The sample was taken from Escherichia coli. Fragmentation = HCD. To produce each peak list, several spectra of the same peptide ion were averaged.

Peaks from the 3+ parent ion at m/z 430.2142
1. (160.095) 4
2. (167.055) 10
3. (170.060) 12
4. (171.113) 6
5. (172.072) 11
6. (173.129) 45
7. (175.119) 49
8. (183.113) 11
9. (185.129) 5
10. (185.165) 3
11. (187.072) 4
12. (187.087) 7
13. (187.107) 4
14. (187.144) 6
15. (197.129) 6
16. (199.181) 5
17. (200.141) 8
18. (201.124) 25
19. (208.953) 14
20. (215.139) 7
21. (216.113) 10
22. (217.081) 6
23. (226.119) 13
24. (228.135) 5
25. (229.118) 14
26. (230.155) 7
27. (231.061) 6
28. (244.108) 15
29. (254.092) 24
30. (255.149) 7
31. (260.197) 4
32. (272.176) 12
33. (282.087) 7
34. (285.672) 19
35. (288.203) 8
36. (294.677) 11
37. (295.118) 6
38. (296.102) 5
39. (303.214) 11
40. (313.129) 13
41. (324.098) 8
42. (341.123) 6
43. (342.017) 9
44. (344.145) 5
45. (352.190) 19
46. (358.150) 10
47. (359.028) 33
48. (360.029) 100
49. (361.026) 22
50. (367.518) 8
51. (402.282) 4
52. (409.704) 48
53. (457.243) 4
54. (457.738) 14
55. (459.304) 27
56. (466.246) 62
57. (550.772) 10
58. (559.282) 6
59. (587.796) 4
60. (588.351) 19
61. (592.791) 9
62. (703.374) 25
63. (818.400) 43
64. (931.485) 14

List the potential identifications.
NGWLDDEGVKR (99%)

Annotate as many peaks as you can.
b2 (172.072), y1 (175.119), internal EG (187.072), internal LD-CO (201.124), internal GW-CO (216.113), internal LD (229.118), y4(2+) (230.155), internal DD (231.061), internal GW (244.108), y5-H2O(2+) (285.672), y5(2+) (294.677), y2 (303.214), b3-NH3 (341.123), internal LDD (344.145), y6(2+) (352.190), b3 (358.150), y3 (402.282), y7(2+) (409.704), y8-H2O(2+) (457.243), y4 (459.304), y8(2+) (466.246), y9-NH3(2+) (550.772), y9(2+) (559.282), y10(2+) (587.796), y5 (588.351), y6 (703.374), y7 (818.400), y8 (931.485)

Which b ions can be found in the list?
b2 and b3.